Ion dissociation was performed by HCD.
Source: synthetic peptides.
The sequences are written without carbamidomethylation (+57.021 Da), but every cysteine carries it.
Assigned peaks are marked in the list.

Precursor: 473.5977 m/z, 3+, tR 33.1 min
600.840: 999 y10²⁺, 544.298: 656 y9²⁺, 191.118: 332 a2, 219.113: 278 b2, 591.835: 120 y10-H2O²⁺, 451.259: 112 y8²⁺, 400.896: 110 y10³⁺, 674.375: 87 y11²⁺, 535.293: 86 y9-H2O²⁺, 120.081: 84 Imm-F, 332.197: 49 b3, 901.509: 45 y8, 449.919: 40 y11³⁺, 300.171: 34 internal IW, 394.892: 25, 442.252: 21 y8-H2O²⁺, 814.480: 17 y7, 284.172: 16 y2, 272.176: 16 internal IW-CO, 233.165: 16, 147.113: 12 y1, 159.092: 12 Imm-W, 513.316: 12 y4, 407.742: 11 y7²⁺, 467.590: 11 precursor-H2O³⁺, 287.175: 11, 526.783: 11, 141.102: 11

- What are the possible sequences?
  {"AFIWSSTLTKHK": "99%"}